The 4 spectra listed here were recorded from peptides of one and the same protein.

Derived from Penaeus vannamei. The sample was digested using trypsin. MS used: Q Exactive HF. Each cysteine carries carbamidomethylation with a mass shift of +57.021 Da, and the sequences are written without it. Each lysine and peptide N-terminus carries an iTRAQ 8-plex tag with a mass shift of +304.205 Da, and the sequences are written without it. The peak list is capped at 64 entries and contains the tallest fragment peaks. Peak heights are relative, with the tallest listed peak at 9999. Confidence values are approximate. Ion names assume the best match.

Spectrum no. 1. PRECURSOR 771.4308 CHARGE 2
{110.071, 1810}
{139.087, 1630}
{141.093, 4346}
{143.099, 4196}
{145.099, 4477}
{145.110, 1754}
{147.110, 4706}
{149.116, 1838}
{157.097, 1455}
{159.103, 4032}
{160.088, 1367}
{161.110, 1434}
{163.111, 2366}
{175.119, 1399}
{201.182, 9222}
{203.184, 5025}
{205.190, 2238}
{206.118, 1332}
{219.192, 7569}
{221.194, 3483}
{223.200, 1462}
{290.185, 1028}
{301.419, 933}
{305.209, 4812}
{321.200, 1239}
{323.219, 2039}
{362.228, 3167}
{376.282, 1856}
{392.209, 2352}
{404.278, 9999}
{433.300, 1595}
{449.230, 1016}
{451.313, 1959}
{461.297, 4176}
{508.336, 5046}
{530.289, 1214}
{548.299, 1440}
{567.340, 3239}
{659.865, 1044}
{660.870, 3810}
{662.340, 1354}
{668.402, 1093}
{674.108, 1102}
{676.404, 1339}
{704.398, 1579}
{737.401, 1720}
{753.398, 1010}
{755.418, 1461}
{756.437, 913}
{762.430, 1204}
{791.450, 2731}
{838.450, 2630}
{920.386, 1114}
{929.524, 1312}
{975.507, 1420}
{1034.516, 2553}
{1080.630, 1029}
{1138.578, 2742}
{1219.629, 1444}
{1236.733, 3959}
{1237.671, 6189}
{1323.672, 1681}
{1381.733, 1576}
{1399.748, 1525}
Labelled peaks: 110.07 -> immonium H, 305.21 -> tag ion, 376.28 -> a1, 404.28 -> b1, 451.31 -> y1, 508.34 -> y2, 567.34 -> b2, 676.40 -> a3, 704.40 -> b3, 737.40 -> y4, 838.45 -> y5, 975.51 -> y6, 1034.52 -> b6, 1138.58 -> y7
Sequences that fit: {"VYHTNDGK": "99%"}

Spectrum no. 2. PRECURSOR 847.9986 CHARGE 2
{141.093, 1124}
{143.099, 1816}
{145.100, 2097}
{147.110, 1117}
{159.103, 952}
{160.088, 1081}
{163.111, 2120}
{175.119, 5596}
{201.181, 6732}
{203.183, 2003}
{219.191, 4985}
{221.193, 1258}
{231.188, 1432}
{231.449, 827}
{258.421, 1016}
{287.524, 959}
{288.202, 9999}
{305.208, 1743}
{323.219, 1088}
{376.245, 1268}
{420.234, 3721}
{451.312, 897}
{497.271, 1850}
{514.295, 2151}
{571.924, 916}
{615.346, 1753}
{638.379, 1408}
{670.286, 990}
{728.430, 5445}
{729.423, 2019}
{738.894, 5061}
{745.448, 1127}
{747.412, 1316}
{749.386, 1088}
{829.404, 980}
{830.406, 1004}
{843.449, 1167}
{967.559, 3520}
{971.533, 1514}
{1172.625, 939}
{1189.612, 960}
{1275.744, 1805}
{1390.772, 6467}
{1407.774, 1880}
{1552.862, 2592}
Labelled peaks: 175.12 -> y1, 288.20 -> y2, 420.23 -> b1, 497.27 -> y4-NH3, 514.30 -> y4, 615.35 -> y5, 638.38 -> y8++, 728.43 -> y6, 843.45 -> y7, 967.56 -> b3, 1275.74 -> y8, 1390.77 -> b7-NH3, 1407.77 -> b7
Sequences that fit: {"DKDITPEIR": "99%"}

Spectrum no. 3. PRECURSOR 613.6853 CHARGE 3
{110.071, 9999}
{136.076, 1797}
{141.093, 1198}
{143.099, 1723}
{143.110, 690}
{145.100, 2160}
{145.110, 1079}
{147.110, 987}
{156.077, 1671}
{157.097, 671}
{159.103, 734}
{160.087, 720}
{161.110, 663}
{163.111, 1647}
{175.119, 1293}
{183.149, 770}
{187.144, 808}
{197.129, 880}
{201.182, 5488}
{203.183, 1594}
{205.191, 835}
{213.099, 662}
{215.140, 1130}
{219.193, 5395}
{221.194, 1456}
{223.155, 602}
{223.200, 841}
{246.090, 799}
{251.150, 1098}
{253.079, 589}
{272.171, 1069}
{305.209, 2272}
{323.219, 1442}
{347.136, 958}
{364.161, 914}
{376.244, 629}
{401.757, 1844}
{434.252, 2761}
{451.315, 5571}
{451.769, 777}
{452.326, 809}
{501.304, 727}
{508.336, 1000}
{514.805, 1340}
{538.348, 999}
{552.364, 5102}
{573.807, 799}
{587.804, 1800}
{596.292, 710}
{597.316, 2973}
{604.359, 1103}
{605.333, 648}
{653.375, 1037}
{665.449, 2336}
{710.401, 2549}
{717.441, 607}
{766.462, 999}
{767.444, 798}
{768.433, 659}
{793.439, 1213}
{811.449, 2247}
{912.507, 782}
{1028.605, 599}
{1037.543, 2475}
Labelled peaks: 110.07 -> immonium H, 136.08 -> immonium Y, 187.14 -> int. IT-CO, 197.13 -> int. IT-H2O, 215.14 -> int. IT, 223.16 -> int. HL-CO, 251.15 -> int. HL, 305.21 -> tag ion, 364.16 -> int. PEH, 401.76 -> y4++, 434.25 -> b1, 451.32 -> y1, 514.81 -> y6++, 552.36 -> y2, 587.80 -> b7++, 597.32 -> b2, 665.45 -> y3, 710.40 -> b3, 793.44 -> b4-H2O, 811.45 -> b4, 1028.61 -> y6, 1037.54 -> b6
Sequences that fit: {"EYITPEHLTK": "99%"}

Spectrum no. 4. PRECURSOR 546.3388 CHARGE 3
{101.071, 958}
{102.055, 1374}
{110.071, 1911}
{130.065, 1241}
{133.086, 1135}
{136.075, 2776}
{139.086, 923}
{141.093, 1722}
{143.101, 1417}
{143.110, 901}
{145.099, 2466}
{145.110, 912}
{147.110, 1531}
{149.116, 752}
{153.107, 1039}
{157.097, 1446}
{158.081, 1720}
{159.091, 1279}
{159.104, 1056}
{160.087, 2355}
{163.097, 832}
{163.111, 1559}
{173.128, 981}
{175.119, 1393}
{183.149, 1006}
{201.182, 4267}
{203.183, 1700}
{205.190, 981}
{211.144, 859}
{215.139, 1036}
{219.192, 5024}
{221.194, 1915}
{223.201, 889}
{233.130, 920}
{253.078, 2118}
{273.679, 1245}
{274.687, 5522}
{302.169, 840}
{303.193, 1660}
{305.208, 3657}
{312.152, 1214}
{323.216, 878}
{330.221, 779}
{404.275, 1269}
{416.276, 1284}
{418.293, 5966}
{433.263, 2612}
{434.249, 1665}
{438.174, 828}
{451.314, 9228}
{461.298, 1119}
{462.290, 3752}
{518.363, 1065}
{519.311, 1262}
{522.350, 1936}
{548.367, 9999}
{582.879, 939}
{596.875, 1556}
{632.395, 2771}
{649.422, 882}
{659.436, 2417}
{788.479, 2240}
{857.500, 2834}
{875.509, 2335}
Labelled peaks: 101.07 -> immonium Q, 102.06 -> immonium E, 274.69 -> y2++, 302.17 -> int. SLT, 418.29 -> b1, 451.31 -> y1, 518.36 -> a2, 548.37 -> y2, 632.40 -> y3-NH3, 649.42 -> y3, 659.44 -> b3, 788.48 -> b4, 857.50 -> b5-H2O, 875.51 -> b5
Sequences that fit: {"LQLESLTPK": "99%"}

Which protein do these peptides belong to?
E3 UFM1-protein ligase 1 homolog (C7M84_016075, A0A423SNX5).

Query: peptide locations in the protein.
VYHTNDGK (48-55), EYITPEHLTK (56-65), DKDITPEIR (604-612), LQLESLTPK (757-765).

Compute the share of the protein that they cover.
Coverage = 36/782 residues = 5%.